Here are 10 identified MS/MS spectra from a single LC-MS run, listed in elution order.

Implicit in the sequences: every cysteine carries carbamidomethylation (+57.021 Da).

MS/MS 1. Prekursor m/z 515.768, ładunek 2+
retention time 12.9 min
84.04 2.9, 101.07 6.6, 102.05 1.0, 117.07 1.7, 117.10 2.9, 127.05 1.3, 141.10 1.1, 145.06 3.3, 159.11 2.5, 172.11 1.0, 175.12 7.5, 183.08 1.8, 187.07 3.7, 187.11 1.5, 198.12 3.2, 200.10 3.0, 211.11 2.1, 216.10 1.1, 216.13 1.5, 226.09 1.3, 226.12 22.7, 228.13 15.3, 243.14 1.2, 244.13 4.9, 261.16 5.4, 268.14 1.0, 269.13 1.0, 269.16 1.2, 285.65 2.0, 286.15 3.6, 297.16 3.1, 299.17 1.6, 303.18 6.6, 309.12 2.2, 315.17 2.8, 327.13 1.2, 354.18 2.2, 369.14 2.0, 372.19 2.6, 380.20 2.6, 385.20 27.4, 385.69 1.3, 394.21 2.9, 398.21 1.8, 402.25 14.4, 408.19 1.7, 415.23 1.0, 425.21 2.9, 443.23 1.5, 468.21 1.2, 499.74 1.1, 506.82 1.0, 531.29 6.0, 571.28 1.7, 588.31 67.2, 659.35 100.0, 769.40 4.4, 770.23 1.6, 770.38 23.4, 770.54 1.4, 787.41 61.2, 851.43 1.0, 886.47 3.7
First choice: GSVQAGEVQR (prob. 99%)
Elemental formula: C41H71N15O16 | Explained intensity: 91% | Species: Toxoplasma gondii | Observed mass: 1029.521 Da
Peaks accounted for: {"y(6)": 659.35, "y(5)": 588.31, "y(7)": 787.41, "y(7)-H2O(2+)": 385.20, "y(7)-NH3": 770.38, "b(3)-H2O": 226.12, "internal VQ": 228.13, "y(3)": 402.25, "y(1)": 175.12, "y(2)": 303.18, "immonium Q": 101.07, "y(4)": 531.29, "b(3)": 244.13, "y(7)-H2O": 769.40, "y(8)": 886.47, "internal GE": 187.07, "y(2)-NH3": 286.15, "b(2)": 145.06, "internal SVQ-H2O": 297.16, "internal QA": 200.10, "y(7)(2+)": 394.21, "immonium E-H2O": 84.04, "b(5)-H2O": 425.21, "internal SVQ": 315.17, "b(4)": 372.19, "internal SV-CO": 159.11, "b(4)-H2O": 354.18, "y(5)-H2O(2+)": 285.65, "a(2)": 117.07, "y(5)-NH3": 571.28, "internal VQA": 299.17, "internal SV": 187.11, "b(5)": 443.23, "a(3)": 216.13, "b(2)-H2O": 127.05, "y(7)-NH3(2+)": 385.69, "immonium E": 102.05, "internal QA-CO": 172.11, "a(5)": 415.23}

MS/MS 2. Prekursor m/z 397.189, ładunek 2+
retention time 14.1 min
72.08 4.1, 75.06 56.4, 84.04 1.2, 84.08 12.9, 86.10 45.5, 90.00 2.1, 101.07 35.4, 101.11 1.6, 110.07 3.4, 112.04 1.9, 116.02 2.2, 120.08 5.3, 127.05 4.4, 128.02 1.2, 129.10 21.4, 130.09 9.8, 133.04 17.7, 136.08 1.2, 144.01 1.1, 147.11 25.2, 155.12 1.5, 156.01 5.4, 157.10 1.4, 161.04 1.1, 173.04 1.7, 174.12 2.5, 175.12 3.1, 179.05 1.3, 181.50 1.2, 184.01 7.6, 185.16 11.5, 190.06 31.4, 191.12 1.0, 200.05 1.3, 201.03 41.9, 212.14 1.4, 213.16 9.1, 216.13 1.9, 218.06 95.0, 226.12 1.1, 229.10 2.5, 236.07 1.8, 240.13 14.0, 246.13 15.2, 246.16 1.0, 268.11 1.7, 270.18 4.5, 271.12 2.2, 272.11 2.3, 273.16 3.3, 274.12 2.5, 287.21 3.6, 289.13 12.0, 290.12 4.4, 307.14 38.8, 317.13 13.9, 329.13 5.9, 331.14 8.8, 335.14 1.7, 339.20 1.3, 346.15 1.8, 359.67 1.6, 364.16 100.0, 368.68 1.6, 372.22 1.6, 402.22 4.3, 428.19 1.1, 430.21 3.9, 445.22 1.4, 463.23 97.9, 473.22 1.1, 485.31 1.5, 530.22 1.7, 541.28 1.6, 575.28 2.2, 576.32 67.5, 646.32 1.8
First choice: GCIVGCK (prob. 99%)
Elemental formula: C31H56N10O10S2 | Explained intensity: 73% | Species: Toxoplasma gondii | Observed mass: 792.363 Da
Peaks accounted for: {"y(3)": 364.16, "y(4)": 463.23, "b(2)": 218.06, "y(5)": 576.32, "immonium L/I": 86.10, "y(2)": 307.14, "a(2)": 190.06, "y(1)": 147.11, "y(1)-H2O": 129.10, "immonium C(cam)": 133.04, "internal CI-CO": 246.13, "internal VGC": 317.13, "immonium K-NH3": 84.08, "y(2)-H2O": 289.13, "internal IV-CO": 185.16, "y(1)-NH3": 130.09, "internal IV": 213.16, "b(3)": 331.14, "internal IVG": 270.18, "y(2)-NH3": 290.12, "a(4)": 402.22, "immonium V": 72.08, "b(4)": 430.21, "internal CI": 274.12, "y(3)-H2O": 346.15, "immonium K": 101.11, "y(6)(2+)": 368.68, "internal VG": 157.10, "y(4)-H2O": 445.22, "b(2)-H2O": 200.05}

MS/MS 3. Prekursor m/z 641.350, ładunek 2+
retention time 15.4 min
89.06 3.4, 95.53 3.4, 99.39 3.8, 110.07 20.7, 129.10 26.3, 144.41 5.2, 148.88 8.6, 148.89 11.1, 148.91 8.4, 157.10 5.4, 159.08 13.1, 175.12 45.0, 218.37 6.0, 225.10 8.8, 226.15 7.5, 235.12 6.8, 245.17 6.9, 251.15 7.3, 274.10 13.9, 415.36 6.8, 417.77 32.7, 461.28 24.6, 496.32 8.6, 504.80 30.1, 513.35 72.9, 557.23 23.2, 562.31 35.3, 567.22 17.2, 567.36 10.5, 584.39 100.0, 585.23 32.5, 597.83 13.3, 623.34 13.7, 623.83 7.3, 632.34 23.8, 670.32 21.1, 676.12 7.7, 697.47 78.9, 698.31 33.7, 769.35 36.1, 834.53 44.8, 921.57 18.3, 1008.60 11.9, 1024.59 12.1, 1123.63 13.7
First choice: SADSSHLAPLKR (prob. 99%)
Elemental formula: C54H92N18O18 | Explained intensity: 82% | Species: Toxoplasma gondii | Observed mass: 1280.685 Da
Peaks accounted for: {"y(5)": 584.39, "y(6)": 697.47, "y(4)": 513.35, "y(1)": 175.12, "y(7)": 834.53, "b(8)": 769.35, "y(10)(2+)": 562.31, "b(7)": 698.31, "y(7)(2+)": 417.77, "b(6)": 585.23, "y(9)(2+)": 504.80, "y(8)(2+)": 461.28, "prec-H2O(2+)": 632.34, "a(6)": 557.23, "immonium H": 110.07, "y(8)": 921.57, "b(6)-H2O": 567.22, "b(3)": 274.10, "y(10)": 1123.63, "y(11)(2+)": 597.83, "b(2)": 159.08, "y(9)": 1008.60, "y(5)-NH3": 567.36, "internal SH": 225.10, "y(4)-NH3": 496.32, "internal HL": 251.15}

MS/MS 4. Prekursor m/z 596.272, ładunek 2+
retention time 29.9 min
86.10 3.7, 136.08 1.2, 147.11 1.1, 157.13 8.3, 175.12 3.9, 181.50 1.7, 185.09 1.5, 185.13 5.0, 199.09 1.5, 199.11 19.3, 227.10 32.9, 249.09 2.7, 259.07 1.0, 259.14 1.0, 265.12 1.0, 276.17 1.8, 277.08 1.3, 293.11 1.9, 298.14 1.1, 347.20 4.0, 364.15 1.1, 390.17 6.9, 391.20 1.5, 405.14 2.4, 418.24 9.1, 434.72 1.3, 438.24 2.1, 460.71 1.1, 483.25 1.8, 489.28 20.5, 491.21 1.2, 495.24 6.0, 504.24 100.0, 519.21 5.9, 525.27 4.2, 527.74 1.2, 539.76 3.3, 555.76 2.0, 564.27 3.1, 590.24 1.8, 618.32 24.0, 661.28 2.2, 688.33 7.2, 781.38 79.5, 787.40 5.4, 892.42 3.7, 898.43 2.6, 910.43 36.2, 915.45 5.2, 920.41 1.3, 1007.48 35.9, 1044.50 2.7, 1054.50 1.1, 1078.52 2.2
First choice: M(ox)EQVYSGSFK (prob. 90%)
Elemental formula: C52H78N12O18S | Explained intensity: 9% | Species: Toxoplasma gondii | Observed mass: 1190.529 Da
Peaks accounted for: {"y(6)": 688.33, "y(7)": 787.40, "y(8)": 915.45, "y(5)": 525.27, "prec-CH4SO(2+)": 564.27, "a(2)": 249.09, "y(9)": 1044.50, "y(8)-NH3": 898.43, "b(3)": 405.14, "y(4)": 438.24, "b(2)": 277.08, "immonium Y": 136.08, "y(1)": 147.11, "b(2)-H2O": 259.07}

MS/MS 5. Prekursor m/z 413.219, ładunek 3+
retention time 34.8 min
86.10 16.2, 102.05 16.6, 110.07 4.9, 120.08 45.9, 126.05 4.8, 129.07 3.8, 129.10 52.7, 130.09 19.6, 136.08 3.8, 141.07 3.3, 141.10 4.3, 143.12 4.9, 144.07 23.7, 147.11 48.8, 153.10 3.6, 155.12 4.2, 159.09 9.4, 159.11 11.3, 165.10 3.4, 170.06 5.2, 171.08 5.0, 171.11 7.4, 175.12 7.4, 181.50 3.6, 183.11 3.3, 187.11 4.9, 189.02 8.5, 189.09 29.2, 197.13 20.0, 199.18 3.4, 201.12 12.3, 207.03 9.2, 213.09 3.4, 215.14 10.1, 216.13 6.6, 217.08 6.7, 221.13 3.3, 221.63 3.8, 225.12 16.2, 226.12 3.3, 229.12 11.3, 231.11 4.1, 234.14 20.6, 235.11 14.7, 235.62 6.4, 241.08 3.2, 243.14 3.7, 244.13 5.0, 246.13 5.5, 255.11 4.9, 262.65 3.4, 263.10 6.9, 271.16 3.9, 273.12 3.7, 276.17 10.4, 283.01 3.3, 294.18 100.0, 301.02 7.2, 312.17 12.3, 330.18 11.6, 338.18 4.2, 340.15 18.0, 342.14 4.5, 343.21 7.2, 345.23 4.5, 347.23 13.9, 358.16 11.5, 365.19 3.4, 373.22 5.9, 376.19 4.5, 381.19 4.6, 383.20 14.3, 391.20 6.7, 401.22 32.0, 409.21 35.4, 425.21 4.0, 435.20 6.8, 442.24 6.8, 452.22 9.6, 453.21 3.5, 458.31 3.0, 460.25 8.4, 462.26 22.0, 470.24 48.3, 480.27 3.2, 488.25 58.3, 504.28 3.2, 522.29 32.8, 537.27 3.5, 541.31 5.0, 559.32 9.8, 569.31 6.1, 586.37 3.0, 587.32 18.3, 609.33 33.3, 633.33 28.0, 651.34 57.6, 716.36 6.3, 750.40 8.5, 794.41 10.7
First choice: KGGSASVELDFK (prob. 99%)
Elemental formula: C54H88N14O19 | Explained intensity: 65% | Species: Toxoplasma gondii | Observed mass: 1236.635 Da
Peaks accounted for: {"y(2)": 294.18, "b(6)": 488.25, "y(5)": 651.34, "y(1)-H2O": 129.10, "y(1)": 147.11, "b(6)-H2O": 470.24, "immonium F": 120.08, "y(3)": 409.21, "y(4)": 522.29, "b(5)": 401.22, "y(5)-H2O": 633.33, "y(1)-NH3": 130.09, "b(7)": 587.32, "internal ELD-H2O": 340.15, "immonium E": 102.05, "immonium L/I": 86.10, "internal DF-CO": 235.11, "b(5)-H2O": 383.20, "b(4)-H2O": 312.17, "internal VE-CO": 201.12, "b(4)": 330.18, "internal ELD": 358.16, "internal SV-CO": 159.11, "internal VE": 229.12, "y(2)-H2O": 276.17, "a(7)": 559.32, "y(6)": 750.40, "a(6)": 460.25, "internal DF": 263.10, "y(3)-H2O": 391.20, "b(6)-H2O(2+)": 235.62, "b(8)": 716.36, "a(5)": 373.22, "internal SV": 187.11, "internal LDF": 376.19, "internal GGSA": 273.12, "b(11)-H2O(2+)": 537.27, "b(3)-NH3": 226.12, "y(4)-H2O": 504.28}

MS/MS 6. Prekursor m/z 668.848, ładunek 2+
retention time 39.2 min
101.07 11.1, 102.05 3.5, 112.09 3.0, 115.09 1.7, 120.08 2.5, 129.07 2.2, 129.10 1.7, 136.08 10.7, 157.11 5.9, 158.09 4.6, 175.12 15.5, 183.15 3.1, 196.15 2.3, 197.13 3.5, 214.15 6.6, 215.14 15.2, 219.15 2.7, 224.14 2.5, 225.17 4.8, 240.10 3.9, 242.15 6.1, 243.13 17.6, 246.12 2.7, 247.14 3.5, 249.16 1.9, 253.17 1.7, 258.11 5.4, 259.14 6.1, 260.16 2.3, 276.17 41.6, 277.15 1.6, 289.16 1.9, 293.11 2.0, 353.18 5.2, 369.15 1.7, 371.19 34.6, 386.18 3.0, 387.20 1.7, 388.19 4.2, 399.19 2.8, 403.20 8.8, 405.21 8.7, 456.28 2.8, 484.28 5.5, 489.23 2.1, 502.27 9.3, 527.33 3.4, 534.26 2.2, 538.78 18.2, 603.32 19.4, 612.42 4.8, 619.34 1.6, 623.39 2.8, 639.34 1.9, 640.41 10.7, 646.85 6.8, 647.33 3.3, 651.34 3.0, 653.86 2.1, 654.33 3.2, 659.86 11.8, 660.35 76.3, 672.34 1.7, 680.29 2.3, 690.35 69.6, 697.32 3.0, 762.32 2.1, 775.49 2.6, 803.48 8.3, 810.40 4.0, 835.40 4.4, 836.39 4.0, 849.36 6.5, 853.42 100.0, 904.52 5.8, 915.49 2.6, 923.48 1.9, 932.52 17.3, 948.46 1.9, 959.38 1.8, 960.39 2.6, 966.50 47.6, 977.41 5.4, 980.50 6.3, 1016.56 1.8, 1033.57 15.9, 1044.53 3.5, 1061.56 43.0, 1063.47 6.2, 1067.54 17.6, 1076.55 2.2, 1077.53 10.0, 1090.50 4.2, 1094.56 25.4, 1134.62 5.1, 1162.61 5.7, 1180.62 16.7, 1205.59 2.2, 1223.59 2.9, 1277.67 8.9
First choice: LEQLYSTVNNR (prob. 99%)
Elemental formula: C57H93N17O20 | Explained intensity: 54% | Species: Toxoplasma gondii | Observed mass: 1335.681 Da
Peaks accounted for: {"y(7)": 853.42, "y(6)": 690.35, "y(8)": 966.50, "b(3)": 371.19, "y(9)": 1094.56, "y(5)": 603.32, "y(9)-H2O(2+)": 538.78, "b(2)": 243.13, "y(1)": 175.12, "a(2)": 215.14, "immonium Q": 101.07, "immonium Y": 136.08, "y(9)-NH3": 1077.53, "y(4)": 502.27, "y(3)": 403.20, "internal QLY": 405.21, "internal QL-CO": 214.15, "internal QL": 242.15, "y(1)-H2O": 157.11, "b(4)": 484.28, "internal EQ": 258.11, "b(3)-H2O": 353.18, "y(1)-NH3": 158.09, "y(7)-NH3": 836.39, "internal EQ-H2O": 240.10, "immonium E": 102.05, "b(5)": 647.33, "immonium R-NH3": 112.09, "y(3)-NH3": 386.18, "y(10)": 1223.59, "a(4)": 456.28, "y(9)-H2O": 1076.55, "y(10)-H2O": 1205.59, "internal EQLY": 534.26, "y(2)": 289.16, "internal LY-CO": 249.16, "y(6)-H2O": 672.34, "internal LY": 277.15, "a(5)": 619.34}

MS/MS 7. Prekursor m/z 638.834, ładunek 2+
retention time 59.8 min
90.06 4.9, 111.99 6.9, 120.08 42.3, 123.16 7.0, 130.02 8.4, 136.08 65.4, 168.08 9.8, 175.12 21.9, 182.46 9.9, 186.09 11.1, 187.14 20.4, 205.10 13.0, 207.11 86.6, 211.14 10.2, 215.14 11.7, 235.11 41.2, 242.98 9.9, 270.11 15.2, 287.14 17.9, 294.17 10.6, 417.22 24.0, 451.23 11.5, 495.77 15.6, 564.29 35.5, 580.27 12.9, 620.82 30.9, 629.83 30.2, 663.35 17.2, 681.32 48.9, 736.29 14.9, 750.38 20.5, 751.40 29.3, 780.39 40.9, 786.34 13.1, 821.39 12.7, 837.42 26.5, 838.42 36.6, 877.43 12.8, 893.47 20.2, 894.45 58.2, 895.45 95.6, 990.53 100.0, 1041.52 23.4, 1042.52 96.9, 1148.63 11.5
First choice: QGTPLVTEFER (prob. 90%)
Elemental formula: C56H89N15O19 | Explained intensity: 32% | Species: Toxoplasma gondii | Observed mass: 1275.653 Da
Peaks accounted for: {"y(8)": 990.53, "y(5)": 681.32, "immonium F": 120.08, "y(6)": 780.39, "prec-H2O(2+)": 629.83, "y(1)": 175.12, "y(7)": 893.47, "b(3)": 287.14, "y(8)(2+)": 495.77, "b(3)-NH3": 270.11, "y(4)": 580.27, "y(3)": 451.23, "b(2)": 186.09, "b(2)-H2O": 168.08}
Likely also present: AYFGSSVFQNR (2+), giving b(2) 235.11, y(3) 417.22, y(4) 564.29, y(7) 837.42, y(8) 894.45, y(9) 1041.52

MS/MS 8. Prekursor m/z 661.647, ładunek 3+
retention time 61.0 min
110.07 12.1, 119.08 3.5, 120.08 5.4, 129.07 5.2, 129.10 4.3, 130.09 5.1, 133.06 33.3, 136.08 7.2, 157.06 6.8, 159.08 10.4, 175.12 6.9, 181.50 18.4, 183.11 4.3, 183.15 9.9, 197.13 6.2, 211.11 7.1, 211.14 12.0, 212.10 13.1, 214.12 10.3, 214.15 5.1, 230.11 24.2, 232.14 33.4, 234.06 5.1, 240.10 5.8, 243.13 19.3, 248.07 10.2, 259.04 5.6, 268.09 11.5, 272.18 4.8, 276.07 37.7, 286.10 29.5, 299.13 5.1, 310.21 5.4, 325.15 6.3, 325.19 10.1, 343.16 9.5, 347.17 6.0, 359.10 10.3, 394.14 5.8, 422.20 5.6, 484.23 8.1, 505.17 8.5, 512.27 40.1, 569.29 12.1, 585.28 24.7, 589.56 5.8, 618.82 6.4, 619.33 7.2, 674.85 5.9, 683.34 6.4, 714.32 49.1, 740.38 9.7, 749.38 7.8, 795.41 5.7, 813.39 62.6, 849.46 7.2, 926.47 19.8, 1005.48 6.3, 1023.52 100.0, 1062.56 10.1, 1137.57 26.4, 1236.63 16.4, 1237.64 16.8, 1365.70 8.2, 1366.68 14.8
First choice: DCTQIEVNPLVETHDGR (prob. 99%)
Elemental formula: C81H131N25O31S | Explained intensity: 69% | Species: Toxoplasma gondii | Observed mass: 1981.919 Da
Peaks accounted for: {"y(9)": 1023.52, "y(7)": 813.39, "y(6)": 714.32, "y(9)(2+)": 512.27, "b(2)": 276.07, "y(2)": 232.14, "y(10)": 1137.57, "y(5)": 585.28, "internal TQ": 230.11, "y(8)": 926.47, "internal IE": 243.13, "y(11) 13C": 1237.64, "y(11)": 1236.63, "internal NP": 212.10, "immonium H": 110.07, "y(10)(2+)": 569.29, "internal PL": 211.14, "internal VN": 214.12, "b(3)-H2O": 359.10, "a(2)": 248.07, "internal NPL": 325.19, "internal PL-CO": 183.15, "internal EVN": 343.16, "b(4)": 505.17, "y(4)": 484.23, "y(11)(2+) 13C": 619.33, "y(1)": 175.12, "y(12)(2+)": 683.34, "y(11)(2+)": 618.82, "y(3)": 347.17, "y(14)-NH3(2+)": 795.41}

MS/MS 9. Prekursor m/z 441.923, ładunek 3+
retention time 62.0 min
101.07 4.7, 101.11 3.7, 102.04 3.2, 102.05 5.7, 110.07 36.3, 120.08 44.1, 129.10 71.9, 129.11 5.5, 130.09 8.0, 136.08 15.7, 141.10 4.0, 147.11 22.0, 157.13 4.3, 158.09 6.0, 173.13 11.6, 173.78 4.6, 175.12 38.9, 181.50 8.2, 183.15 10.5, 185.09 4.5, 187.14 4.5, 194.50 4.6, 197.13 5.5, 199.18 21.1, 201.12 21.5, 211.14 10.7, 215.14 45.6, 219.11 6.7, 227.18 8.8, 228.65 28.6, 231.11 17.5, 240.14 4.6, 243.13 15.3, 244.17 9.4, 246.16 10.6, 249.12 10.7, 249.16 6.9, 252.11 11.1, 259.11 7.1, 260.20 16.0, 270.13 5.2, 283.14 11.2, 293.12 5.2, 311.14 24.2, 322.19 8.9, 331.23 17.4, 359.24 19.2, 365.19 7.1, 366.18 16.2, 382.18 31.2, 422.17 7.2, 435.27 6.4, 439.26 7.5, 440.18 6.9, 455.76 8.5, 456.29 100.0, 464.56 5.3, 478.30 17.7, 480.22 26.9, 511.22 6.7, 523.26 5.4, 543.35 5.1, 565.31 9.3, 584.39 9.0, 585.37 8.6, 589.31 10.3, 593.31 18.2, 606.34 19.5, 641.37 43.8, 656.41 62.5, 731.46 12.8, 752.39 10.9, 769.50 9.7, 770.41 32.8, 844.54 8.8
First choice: DLHNLFKPLAR (prob. 99%)
Elemental formula: C61H98N18O15 | Explained intensity: 36% | Species: Toxoplasma gondii | Observed mass: 1322.747 Da
Peaks accounted for: {"y(4)": 456.29, "immonium F": 120.08, "y(1)": 175.12, "immonium H": 110.07, "y(4)(2+)": 228.65, "b(4)": 480.22, "a(2)": 201.12, "y(3)": 359.24, "b(5)": 593.31, "b(3)": 366.18, "y(6)": 731.46, "y(2)": 246.16, "a(5)": 565.31, "y(5)": 584.39, "y(7)": 844.54, "y(4)-NH3": 439.26, "internal LHN": 365.19, "y(1)-NH3": 158.09, "immonium R": 129.11, "immonium K": 101.11}

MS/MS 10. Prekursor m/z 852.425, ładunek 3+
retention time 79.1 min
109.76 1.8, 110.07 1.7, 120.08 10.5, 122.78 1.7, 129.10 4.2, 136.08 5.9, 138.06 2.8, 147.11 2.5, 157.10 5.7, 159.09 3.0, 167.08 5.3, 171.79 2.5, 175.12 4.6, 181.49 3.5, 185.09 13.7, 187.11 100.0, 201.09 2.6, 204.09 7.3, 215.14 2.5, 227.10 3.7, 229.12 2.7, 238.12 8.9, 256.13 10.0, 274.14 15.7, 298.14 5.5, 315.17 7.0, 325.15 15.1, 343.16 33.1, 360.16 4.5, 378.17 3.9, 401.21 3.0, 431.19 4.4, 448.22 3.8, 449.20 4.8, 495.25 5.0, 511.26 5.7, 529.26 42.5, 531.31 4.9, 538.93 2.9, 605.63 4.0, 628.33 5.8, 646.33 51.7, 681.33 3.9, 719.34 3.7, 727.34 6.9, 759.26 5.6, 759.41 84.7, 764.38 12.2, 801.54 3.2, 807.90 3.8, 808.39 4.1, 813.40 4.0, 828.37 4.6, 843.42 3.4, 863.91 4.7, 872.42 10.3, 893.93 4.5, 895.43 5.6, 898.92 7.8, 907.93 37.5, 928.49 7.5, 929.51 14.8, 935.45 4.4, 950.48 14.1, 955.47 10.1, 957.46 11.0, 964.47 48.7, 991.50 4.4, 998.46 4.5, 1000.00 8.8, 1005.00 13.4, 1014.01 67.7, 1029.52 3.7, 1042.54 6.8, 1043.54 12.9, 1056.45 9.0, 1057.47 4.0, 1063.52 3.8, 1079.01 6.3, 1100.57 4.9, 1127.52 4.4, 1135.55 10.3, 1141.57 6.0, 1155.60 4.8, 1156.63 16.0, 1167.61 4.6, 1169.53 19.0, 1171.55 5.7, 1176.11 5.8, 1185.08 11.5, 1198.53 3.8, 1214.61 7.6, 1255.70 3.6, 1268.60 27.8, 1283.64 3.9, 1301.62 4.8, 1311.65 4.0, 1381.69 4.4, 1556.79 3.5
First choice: GRFGIDIPKDDSPESEALVPSASPA (prob. 99%)
Elemental formula: C111H175N29O40 | Explained intensity: 62% | Species: Toxoplasma gondii | Observed mass: 2554.253 Da
Peaks accounted for: {"y(2)": 187.11, "b(7)": 759.41, "b(19)(2+)": 1014.01, "b(6)": 646.33, "b(18)(2+)": 964.47, "y(6)": 529.26, "b(17)(2+)": 907.93, "internal PSAS": 343.16, "y(3)": 274.14, "internal SP": 185.09, "b(19)-H2O(2+)": 1005.00, "b(14)(2+)": 764.38, "b(23)(2+)": 1185.08, "immonium F": 120.08, "b(16)(2+)": 872.42, "y(19)(2+)": 955.47, "y(3)-H2O": 256.13, "y(18)(2+)": 898.92, "b(11)": 1214.61, "b(22)(2+)": 1141.57, "y(7)": 628.33, "internal SP-CO": 157.10, "y(6)-H2O": 511.26, "y(23)(2+)": 1171.55, "internal SP-H2O": 167.08, "b(5)": 531.31, "b(16)-NH3(2+)": 863.91, "b(13)-NH3": 1381.69, "b(12)-H2O": 1283.64, "b(15)(2+)": 807.90, "internal PE": 227.10, "internal ID": 229.12, "internal EA": 201.09}

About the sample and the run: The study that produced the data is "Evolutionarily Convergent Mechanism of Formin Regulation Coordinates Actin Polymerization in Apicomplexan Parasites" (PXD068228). The sample derives from Toxoplasma gondii ME49. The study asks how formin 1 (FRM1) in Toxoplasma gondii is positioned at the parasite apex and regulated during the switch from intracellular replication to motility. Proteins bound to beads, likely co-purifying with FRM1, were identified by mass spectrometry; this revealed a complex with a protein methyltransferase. Recorded for this sample: strain: ME49; extract: in-gel tryptic digest. For digestion, trypsin was used. Spectrometer: Orbitrap Eclipse.